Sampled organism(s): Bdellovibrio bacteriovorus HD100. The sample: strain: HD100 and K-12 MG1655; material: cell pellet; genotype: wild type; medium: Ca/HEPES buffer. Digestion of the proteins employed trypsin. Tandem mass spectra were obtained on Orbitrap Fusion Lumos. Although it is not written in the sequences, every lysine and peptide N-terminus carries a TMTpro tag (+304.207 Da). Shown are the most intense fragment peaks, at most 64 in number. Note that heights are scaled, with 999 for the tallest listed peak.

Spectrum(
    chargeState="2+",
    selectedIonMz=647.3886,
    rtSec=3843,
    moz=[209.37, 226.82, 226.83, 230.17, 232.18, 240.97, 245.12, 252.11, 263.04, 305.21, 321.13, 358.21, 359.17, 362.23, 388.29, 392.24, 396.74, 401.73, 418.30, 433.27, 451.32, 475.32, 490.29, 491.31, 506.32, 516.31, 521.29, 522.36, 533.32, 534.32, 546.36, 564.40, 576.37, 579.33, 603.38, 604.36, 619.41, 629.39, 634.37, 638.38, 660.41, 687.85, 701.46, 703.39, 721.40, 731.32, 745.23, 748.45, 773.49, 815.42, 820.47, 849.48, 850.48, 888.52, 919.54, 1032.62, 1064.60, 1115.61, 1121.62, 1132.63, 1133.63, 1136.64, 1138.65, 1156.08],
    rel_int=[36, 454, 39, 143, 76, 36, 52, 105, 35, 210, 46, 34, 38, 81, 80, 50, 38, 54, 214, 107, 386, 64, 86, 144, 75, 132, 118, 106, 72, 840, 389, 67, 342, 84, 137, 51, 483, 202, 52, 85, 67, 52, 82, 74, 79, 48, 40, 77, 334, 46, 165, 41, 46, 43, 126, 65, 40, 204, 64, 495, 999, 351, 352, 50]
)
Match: TDISVVLSR, probability 0.90
Mods: only the fixed ones | Calculated mass: 1292.7625 Da | Share of listed intensity explained: 15% | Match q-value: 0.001 | Source protein: FliG protein (fliG, Q6MIY0) | Neutral mass: 1292.763 Da | Order not fixed by the main ion series: S8-R9
What each peak is: {"245.12": "y2-NH3", "305.21": "whole tag", "358.21": "y3-NH3", "521.29": "b2", "634.37": "b3", "638.38": "precursor-H2O++", "660.41": "y6", "703.39": "b4-H2O", "721.40": "b4", "773.49": "y7", "820.47": "b5", "888.52": "y8", "919.54": "b6", "1032.62": "b7"}